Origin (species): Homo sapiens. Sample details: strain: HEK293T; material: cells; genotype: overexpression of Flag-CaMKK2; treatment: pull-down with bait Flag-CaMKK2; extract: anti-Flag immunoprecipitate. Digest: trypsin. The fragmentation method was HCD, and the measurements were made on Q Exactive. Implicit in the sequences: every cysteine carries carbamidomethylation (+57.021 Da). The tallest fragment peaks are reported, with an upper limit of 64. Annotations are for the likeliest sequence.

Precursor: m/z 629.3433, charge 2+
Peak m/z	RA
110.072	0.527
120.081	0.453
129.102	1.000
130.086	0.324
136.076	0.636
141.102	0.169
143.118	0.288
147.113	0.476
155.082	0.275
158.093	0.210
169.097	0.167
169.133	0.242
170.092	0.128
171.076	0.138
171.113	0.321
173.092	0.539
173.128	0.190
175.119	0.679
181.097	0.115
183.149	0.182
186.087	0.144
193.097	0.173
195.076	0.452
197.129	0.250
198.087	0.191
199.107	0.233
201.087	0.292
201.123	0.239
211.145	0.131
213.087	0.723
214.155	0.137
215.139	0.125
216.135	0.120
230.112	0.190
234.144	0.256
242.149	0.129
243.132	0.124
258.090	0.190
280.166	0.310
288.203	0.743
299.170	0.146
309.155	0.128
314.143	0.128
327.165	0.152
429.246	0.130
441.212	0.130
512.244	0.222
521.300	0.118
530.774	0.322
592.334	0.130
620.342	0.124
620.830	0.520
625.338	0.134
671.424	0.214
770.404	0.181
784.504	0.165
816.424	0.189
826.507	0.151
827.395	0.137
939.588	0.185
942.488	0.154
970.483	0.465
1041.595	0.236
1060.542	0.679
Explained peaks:
* 175.12 = y1 +R
* 288.20 = y2 +L
* 770.40 = b6
* 970.48 = b8 +AE
* 158.09 = y1-NH3
* 942.49 = a8
* 620.34 = precursor-H2O++
* 620.83 = precursor-NH3++
Best candidate: RIEELEAELR, strong
Mass error: -0.3 ppm
Taxon: Homo sapiens
Observed mass: 1256.672 Da